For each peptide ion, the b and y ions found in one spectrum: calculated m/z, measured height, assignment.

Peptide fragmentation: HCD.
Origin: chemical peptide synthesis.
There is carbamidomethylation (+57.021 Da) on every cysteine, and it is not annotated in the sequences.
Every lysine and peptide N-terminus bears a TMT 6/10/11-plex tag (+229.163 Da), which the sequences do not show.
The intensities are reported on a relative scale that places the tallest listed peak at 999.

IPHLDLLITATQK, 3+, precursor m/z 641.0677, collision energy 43
BEGIN PEAKS
289.19;190 b3²⁺,
343.25;130 b1,
345.73;50 b4²⁺,
376.28;110 y1,
403.24;999 b5²⁺,
440.31;50 b2,
445.78;70 y6²⁺,
459.78;170 b6²⁺,
504.33;60 y2,
516.33;30 b7²⁺,
577.37;90 b3,
605.38;90 y3,
676.42;50 y4,
777.47;80 y5,
805.48;40 b5,
890.55;30 y6,
918.56;20 b6,
1003.63;10 y7
END PEAKS

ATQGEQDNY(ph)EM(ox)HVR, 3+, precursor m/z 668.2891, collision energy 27
BEGIN PEAKS
175.12;410 y1,
274.19;260 y2,
279.64;50 y4²⁺,
301.21;40 b1,
344.17;60 y5²⁺,
402.26;160 b2,
411.25;330 y3,
465.68;110 y6²⁺,
522.70;679 y7²⁺,
530.31;430 b3,
558.28;130 y4,
580.22;509 y8²⁺,
587.34;460 b4,
644.24;320 y9²⁺,
687.32;340 y5,
708.77;50 y10²⁺,
716.38;999 b5,
737.28;80 y11²⁺,
844.44;380 b6,
851.83;50 y13²⁺,
865.34;240 b12²⁺,
914.87;250 b13²⁺,
930.35;270 y6,
959.46;420 b7,
1044.40;200 y7,
1073.51;90 b8,
1159.42;300 y8
END PEAKS

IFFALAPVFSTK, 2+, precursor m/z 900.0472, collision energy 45
BEGIN PEAKS
343.25;999 b1,
376.28;280 y1,
477.32;180 y2,
490.32;869 b2,
564.36;240 y3,
637.39;889 b3,
708.43;889 b4,
711.42;220 y4,
810.49;40 y5,
821.51;300 b5,
892.55;120 b6,
907.55;220 y6,
978.58;50 y7
END PEAKS

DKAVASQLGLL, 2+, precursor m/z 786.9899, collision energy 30
BEGIN PEAKS
245.19;20 y2,
345.20;40 b1,
415.29;10 y4,
472.30;50 b5²⁺,
515.82;50 b6²⁺,
579.85;450 b7²⁺,
636.39;509 b8²⁺,
664.90;999 b9²⁺,
721.44;619 b10²⁺,
773.49;20 b3,
872.56;30 b4,
943.60;40 b5,
1030.63;20 b6,
1158.69;50 b7,
1271.77;20 b8,
1328.79;20 b9
END PEAKS

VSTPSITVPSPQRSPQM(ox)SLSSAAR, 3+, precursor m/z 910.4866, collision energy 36
BEGIN PEAKS
175.12;749 y1,
246.16;42 y2,
317.19;83 y3,
329.24;999 b1,
404.23;166 y4,
416.27;583 b2,
491.26;125 y5,
517.32;958 b3,
604.34;208 y6,
691.37;208 y7,
701.40;500 b5,
766.39;42 y14²⁺,
790.45;166 b13²⁺,
814.49;375 b6,
833.97;208 b14²⁺,
858.43;125 y16²⁺,
915.53;583 b7,
946.53;83 b16²⁺,
1014.60;541 b8,
1063.52;125 y10,
1107.07;208 y21²⁺,
1150.55;83 y11,
1198.69;125 b10,
1201.11;166 y23²⁺,
1242.65;83 b22²⁺,
1278.17;83 b23²⁺
END PEAKS

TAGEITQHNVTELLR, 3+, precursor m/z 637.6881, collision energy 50
BEGIN PEAKS
175.12;350 y1,
288.20;50 y2,
331.22;210 b1,
401.29;80 y3,
402.26;210 b2,
459.28;410 b3,
530.33;30 y4,
588.32;999 b4,
631.38;60 y5,
701.40;160 b5,
730.45;50 y6,
802.45;60 b6,
844.49;60 y7,
930.51;30 b7,
981.55;10 y8
END PEAKS

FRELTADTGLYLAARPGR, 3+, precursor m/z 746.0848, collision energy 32
BEGIN PEAKS
175.12;174 y1,
329.19;174 y3,
370.73;87 y7²⁺,
452.26;130 y8²⁺,
531.79;434 b7²⁺,
537.31;87 y10²⁺,
556.33;87 y5,
582.32;87 b8²⁺,
587.84;999 y11²⁺,
610.83;261 b9²⁺,
627.37;130 y6,
645.35;43 y12²⁺,
667.37;348 b10²⁺,
748.90;304 b11²⁺,
787.94;43 y15²⁺,
805.44;174 b12²⁺,
840.96;130 b13²⁺,
852.46;87 y16²⁺,
876.48;43 b14²⁺,
903.52;130 y8,
930.51;43 y17²⁺,
954.53;348 b15²⁺,
1003.06;43 b16²⁺,
1031.57;261 b17²⁺,
1062.58;478 b7,
1073.62;87 y10,
1174.67;43 y11,
1333.73;174 b10
END PEAKS

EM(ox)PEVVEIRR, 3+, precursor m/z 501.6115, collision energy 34
BEGIN PEAKS
166.11;20 y2²⁺,
175.12;759 y1,
222.66;849 y3²⁺,
287.18;80 y4²⁺,
331.22;360 y2,
336.71;260 y5²⁺,
359.21;200 b1,
386.25;999 y6²⁺,
444.30;150 y3,
499.29;290 y8²⁺,
506.25;599 b2,
572.81;40 y9²⁺,
573.35;240 y4,
664.86;140 b9²⁺,
672.42;170 y5,
732.34;190 b4,
771.48;70 y6,
831.41;80 b5,
930.48;10 b6,
997.58;10 y8,
1059.52;40 b7
END PEAKS

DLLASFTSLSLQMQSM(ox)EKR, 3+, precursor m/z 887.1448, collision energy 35
BEGIN PEAKS
175.12;394 y1,
266.69;473 y2²⁺,
331.21;79 y3²⁺,
345.20;999 b1,
458.28;657 b2,
532.38;131 y2,
571.37;657 b3,
642.40;500 b4,
661.42;53 y3,
729.43;394 b5,
876.50;210 b6,
892.47;53 y13²⁺,
977.55;289 b7,
1009.52;53 y15²⁺,
1045.03;53 y16²⁺,
1064.58;105 b8,
1154.59;26 y7,
1158.12;26 y18²⁺,
1177.67;53 b9,
1243.16;26 b18²⁺,
1264.70;105 b10,
1482.76;26 y10,
1505.84;26 b12
END PEAKS

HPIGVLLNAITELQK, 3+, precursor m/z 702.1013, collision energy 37
BEGIN PEAKS
289.19;50 b3²⁺,
309.21;40 y3²⁺,
317.70;310 b4²⁺,
367.23;999 b1,
376.28;619 y1,
423.77;889 b6²⁺,
480.32;340 b7²⁺,
504.33;679 y2,
537.34;619 b8²⁺,
572.86;859 b9²⁺,
577.37;110 b3,
617.42;410 y3,
634.39;170 b4,
733.46;410 b5,
746.46;300 y4,
846.54;410 b6,
847.51;819 y5,
959.62;170 b7,
960.59;200 y6,
1031.63;70 y7,
1073.67;150 b8,
1144.70;130 b9,
1145.67;170 y8
END PEAKS

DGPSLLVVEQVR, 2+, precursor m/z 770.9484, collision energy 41
BEGIN PEAKS
175.12;849 y1,
274.19;150 y2,
345.20;989 b1,
402.25;390 y3,
499.27;60 b3,
531.29;120 y4,
586.30;420 b4,
630.36;160 y5,
699.39;999 b5,
729.43;170 y6,
812.47;969 b6,
842.51;160 y7,
911.54;460 b7,
955.59;70 y8,
1010.61;110 b8,
1042.63;50 y9,
1139.68;210 y10,
1196.70;679 y11,
1267.71;20 b10
END PEAKS

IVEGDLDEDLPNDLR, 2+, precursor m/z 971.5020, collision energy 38
BEGIN PEAKS
175.12;210 y1,
288.20;999 y2,
343.25;400 b1,
403.23;30 y3,
442.32;170 b2,
517.27;10 y4,
571.37;140 b3,
614.33;110 y5,
628.39;30 b4,
727.41;430 y6,
743.41;180 b5,
842.44;30 y7,
856.50;30 b6,
1086.51;10 y9,
1100.57;20 b8,
1199.59;50 y10,
1215.59;150 b9,
1328.68;30 b10,
1371.64;30 y12,
1500.68;10 y13,
1599.75;20 y14
END PEAKS